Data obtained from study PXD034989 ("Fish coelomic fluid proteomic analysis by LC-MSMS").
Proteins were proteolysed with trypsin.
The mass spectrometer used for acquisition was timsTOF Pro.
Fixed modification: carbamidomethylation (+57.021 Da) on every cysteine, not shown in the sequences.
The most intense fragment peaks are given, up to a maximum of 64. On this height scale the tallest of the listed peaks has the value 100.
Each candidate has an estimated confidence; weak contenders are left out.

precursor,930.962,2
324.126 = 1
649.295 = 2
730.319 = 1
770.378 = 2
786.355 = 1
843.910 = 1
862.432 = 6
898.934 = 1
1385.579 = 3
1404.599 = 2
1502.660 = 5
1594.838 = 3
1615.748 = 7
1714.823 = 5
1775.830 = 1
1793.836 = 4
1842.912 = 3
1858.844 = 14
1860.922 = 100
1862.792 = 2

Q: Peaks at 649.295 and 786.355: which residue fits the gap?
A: The two peaks differ by 137.060; this matches histidine (H), residue mass 137.059.

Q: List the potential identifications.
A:
  HEGPEVHVECQTVIVK - 0.99

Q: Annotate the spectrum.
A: b3 324.126; b6 649.295; b7 786.355; y15++ 862.432; b12-H2O 1385.579; b13 1502.660; y14 1594.838; b14 1615.748; b15 1714.823; precursor 1860.922